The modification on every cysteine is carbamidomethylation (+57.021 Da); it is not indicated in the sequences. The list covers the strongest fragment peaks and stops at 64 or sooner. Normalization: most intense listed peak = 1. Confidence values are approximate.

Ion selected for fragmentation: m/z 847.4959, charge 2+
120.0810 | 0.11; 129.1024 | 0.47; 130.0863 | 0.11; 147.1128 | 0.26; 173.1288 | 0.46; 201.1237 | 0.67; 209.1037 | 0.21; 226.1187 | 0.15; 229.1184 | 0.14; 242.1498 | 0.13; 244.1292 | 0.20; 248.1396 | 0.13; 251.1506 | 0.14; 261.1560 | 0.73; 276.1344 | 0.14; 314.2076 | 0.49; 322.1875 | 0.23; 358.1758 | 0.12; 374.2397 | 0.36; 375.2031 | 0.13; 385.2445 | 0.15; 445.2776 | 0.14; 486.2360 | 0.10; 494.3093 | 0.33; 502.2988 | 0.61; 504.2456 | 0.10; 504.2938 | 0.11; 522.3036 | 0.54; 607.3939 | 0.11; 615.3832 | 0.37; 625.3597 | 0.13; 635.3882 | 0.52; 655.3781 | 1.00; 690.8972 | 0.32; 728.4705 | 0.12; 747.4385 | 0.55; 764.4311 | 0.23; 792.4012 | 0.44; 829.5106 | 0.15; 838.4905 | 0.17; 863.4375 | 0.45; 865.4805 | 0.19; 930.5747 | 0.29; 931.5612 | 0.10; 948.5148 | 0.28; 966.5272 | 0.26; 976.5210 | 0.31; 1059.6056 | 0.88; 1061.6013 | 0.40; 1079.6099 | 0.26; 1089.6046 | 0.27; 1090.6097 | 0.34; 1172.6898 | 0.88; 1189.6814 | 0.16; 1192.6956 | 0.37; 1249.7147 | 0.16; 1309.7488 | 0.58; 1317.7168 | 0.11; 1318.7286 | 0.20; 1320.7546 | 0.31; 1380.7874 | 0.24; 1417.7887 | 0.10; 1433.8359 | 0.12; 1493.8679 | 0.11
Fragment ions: 147.1128: y1 +K | 261.1560: y2 +N | 374.2397: y3 +L | 445.2776: y4 +A | 502.2988: y5 +G | 615.3832: y6 +I | 728.4705: y7 +I | 829.5106: y8 +T | 1059.6056: y10 +ET | 1172.6898: y11 +L | 1309.7488: y12 +H | 655.3781: y12++ | 1380.7874: y13 +A | 690.8972: y13++ | 1493.8679: y14 +L | 747.4385: y14++ | 201.1237: b2 +TV | 314.2076: b3 +L | 385.2445: b4 +A | 522.3036: b5 +H | 635.3882: b6 +L | 764.4311: b7 +E | 865.4805: b8 +T | 966.5272: b9 +T | 1079.6099: b10 +I | 1192.6956: b11 +I | 1249.7147: b12 +G | 625.3597: b12++ | 1320.7546: b13 +A | 1433.8359: b14 +L | 129.1024: y1-H2O | 130.0863: y1-NH3 | 244.1292: y2-NH3 | 504.2938: b5-H2O | 948.5148: b9-H2O | 1061.6013: b10-H2O | 173.1288: a2 | 494.3093: a5 | 607.3939: a6 | 838.4905: parent-H2O++ | 209.1037: int. AH | 242.1498: int. IGA | 251.1506: int. HL | 322.1875: int. LAH
Peptide call: TVLAHLETTIIGALNK, 99%
PTMs: none
Calculated monoisotopic mass: 1692.9774 Da
Matched intensity: 79%
Bond coverage: 14 of 15
From protein: DNA-binding protein (H16_B1248, Q0K1T6)
Measured neutral mass: 1692.977 Da
Likely co-fragmented peptide: QFVEVLIAPSFSAGAR (2+), giving 276.1344: b2 | 375.2031: b3 | 504.2456: b4 | 792.4012: y8 | 863.4375: y9 | 976.5210: y10 | 1089.6046: y11 | 1317.7168: y13

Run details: The sample material stems from Cupriavidus necator H16. Conditions of this sample: strain: H16 (DSM 428); genome: GCA_000009285.2; material: whole cells; setting: chemostat steady state; medium: minimal medium, ammonium limitation (fructose carbon source); dilution rate: 0.25 per hour. The proteins had been digested by trypsin. Instrument = Q Exactive HF; fragmentation = HCD.